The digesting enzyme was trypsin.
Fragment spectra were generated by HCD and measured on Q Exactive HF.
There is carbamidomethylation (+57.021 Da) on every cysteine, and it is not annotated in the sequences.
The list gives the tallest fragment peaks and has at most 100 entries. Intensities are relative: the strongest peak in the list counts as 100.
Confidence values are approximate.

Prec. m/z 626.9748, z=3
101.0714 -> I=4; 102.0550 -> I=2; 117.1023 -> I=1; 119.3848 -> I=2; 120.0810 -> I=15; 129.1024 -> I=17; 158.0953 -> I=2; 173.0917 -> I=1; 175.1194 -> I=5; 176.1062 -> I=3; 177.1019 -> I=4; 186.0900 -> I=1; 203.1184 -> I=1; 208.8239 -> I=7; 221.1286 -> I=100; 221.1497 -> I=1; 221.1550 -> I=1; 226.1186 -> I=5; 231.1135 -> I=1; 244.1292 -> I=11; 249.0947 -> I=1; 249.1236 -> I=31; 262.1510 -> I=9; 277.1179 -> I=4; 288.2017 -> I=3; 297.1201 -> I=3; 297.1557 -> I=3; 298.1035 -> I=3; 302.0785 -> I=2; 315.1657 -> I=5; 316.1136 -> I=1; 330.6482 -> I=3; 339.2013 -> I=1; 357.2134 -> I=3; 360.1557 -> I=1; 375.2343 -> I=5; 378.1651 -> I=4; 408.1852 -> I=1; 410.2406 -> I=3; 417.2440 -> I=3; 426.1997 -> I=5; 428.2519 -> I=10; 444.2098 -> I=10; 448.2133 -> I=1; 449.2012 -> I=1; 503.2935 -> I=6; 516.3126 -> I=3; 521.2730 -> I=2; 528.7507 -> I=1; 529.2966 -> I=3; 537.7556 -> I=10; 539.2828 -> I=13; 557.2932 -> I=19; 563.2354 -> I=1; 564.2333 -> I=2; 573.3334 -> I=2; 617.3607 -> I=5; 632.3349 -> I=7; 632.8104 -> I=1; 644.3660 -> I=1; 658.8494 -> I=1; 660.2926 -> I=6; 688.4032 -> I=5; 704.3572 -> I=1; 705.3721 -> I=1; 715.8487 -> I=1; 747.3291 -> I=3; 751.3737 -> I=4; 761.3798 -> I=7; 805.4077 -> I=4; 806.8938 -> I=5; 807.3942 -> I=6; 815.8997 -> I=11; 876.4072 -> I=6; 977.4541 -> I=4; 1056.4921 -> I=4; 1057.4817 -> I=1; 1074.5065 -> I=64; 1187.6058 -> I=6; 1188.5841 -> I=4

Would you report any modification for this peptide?
No reportable modification.

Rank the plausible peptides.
{"TFEADKIPTDEEQLSR": "very high, 99%"}

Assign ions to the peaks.
mz,ion
175.12,y1+
262.15,y2+
375.23,y3+
503.29,y4+
632.33,y5+
761.38,y6+
876.41,y7+
977.45,y8+
1074.51,y9+
537.76,y9++
1187.61,y10+
751.37,y13++
815.90,y14++
249.12,b2+
378.17,b3+
449.20,b4+
564.23,b5+
805.41,b7+
158.10,y1-NH3+
1056.49,y9-H2O+
1057.48,y9-NH3+
528.75,y9-H2O++
806.89,y14-H2O++
807.39,y14-NH3++
231.11,b2-H2O+
360.16,b3-H2O+
221.13,a2+
244.13,internal DK
277.12,internal FE
298.10,internal EAD-H2O
315.17,internal ADK
316.11,internal EAD
357.21,internal DKI
428.25,internal ADKI
444.21,internal EADK
101.07,imm. Q
102.06,imm. E
120.08,imm. F

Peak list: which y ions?
y1, y2, y3, y4, y5, y6, y7, y8, y9, y10, y13 and y14.

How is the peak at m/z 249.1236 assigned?
Assignment for m/z 249.1236: b2+, i.e. the first 2 residues (TF), charge 1+.

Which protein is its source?
Calcium-transporting ATPase 10, plasma membrane-type (ACA10, Q9SZR1), residues 653 to 668 (shared; other genes: 2).

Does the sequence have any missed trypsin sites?
1 in total, after K6.